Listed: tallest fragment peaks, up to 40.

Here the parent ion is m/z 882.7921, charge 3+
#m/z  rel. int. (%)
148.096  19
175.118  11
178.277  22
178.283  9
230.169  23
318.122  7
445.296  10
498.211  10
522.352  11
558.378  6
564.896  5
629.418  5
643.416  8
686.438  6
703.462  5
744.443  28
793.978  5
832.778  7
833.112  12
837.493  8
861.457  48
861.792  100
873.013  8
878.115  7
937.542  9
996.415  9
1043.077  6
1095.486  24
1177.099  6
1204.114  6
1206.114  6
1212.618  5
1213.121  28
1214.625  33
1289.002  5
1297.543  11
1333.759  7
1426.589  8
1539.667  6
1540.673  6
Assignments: y1+ +R = 175.118, y3+ +YC(cam) = 498.211, b2+ +SK(tmt) = 445.296, b3+ +I = 558.378, b4+ +Q = 686.438, b5++ +K(tmt) = 522.352, b7++ +LE = 643.416, b9++ +SD = 744.443, b10++ +V = 793.978, b11++ +S = 837.493, b12++ +A = 873.013, y2-NH3+ = 318.122, y8-CH4SO+ = 996.415, y9-CH4SO+ = 1095.486, y11-CH4SO+ = 1297.543, y12-CH4SO+ = 1426.589, y13-CH4SO+ = 1539.667, parent-CH4SO+++ = 861.457, cleaved tag = 230.169, parent-CH4SO+++ isotope = 861.792, y13-CH4SO+ isotope = 1540.673
Suggested sequence: SK(tmt)IQK(tmt)LESDVSAQM(ox)EYC(cam)R (almost certain, 99%)
Elemental formula: C106[13C]8H190N28[15N]2O37S2
Theoretical neutral mass: 2645.3559 Da
Precursor mass error: -0.5 ppm
Bonds covered: 11 of 17

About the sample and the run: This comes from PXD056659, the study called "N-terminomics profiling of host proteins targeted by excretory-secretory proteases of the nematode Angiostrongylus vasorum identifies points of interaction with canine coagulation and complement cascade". The study's record names Canis lupus familiaris and Angiostrongylus vasorum. Experimental condition: material: plasma (citrate); health: healthy; tmt channels: Angiostrongylus vasorum ESP-treated and PBS control, 5 dogs each; extract: post-polymer N-terminal peptides (TAILS). Proteolysis: trypsin. Run on Orbitrap Fusion Lumos, fragmented with HCD.